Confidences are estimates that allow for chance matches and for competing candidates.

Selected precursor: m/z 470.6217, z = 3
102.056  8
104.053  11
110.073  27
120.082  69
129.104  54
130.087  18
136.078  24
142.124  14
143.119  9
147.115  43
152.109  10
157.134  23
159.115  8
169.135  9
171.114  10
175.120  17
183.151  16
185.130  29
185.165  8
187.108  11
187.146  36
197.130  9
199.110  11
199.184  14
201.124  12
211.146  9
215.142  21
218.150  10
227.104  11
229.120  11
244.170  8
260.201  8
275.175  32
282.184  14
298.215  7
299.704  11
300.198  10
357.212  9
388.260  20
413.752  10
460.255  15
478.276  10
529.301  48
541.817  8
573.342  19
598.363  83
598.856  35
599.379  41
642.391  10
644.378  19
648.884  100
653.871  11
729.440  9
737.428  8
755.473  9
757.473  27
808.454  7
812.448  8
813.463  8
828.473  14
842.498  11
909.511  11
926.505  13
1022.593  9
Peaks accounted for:
147.115  y1 +K
218.150  y2 +A
275.175  y3 +G
388.260  y4 +L
299.704  y6^2 +PI
541.817  y10^2
598.363  y11^2 +L
648.884  y12^2 +T
215.142  b2 +LT
812.448  b7
909.511  b8 +P
1022.593  b9 +I
129.104  y1-H2O
130.087  y1-NH3
201.124  y2-NH3
197.130  b2-H2O
187.146  a2
282.184  API internal
Proposed peptide: LTLRPC(+57.02)APILGAK (confident)
PTMs: carbamidomethylation on C6
Formula: C63H112N18O16S
Cleavages seen: 9 of 12
From protein: DNA polymerase delta catalytic subunit (POLD1, P28340)
Taxon: Homo sapiens
Observed mass: 1408.843 Da
Cleavage: one end was not made by the enzyme
Order taken from the database: R4-A7

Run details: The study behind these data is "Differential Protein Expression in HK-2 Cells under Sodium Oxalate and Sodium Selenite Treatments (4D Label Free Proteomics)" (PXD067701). Biological source: Homo sapiens. Conditions of this sample: strain: HK-2; material: cells. The digestion used trypsin. These are HCD spectra acquired on Q Exactive.